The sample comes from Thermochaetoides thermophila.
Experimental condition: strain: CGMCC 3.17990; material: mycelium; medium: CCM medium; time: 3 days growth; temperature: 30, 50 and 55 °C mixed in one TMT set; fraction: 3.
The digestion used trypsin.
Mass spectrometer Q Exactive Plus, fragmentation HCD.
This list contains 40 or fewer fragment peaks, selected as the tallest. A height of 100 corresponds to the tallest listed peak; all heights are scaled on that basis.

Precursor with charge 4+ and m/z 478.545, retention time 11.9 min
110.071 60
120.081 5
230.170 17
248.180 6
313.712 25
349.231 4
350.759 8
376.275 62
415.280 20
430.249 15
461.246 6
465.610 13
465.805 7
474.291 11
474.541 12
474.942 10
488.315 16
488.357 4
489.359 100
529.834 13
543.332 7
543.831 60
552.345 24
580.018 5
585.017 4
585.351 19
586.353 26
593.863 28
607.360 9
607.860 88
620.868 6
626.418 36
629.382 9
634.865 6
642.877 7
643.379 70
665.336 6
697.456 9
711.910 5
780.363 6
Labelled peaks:
- 376.28: y1 +K(tmt)
- 489.36: y2 +L
- 626.42: y3 +H
- 313.71: y3++
- 697.46: y4 +A
- 349.23: y4++
- 350.76: b2++ +(tmt)-K(tmt)L
- 415.28: b3++ +E
- 543.83: b5++ +EQ
- 607.86: b6++ +Q
- 643.38: b7++ +A
- 711.91: b8++ +H
- 474.94: b8+++
- 634.87: b7-NH3++
- 474.29: p-NH3++++
- 110.07: immonium H
- 230.17: intact tag
- 474.54: p-NH3++++ iso1
Match: (tmt)-K(tmt)LEEQQAHLK(tmt) [confident]
Modified residues: a TMT 6/10/11-plex tag on the N-terminus, a TMT 6/10/11-plex tag on K1 and a TMT 6/10/11-plex tag on K10
Molecular formula: C77[13C]12H150N19[15N]3O23
Bonds covered: 7 of 9
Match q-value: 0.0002
Protein: ATPase inhibitor, mitochondrial (CTHT_0054400, G0SBQ4)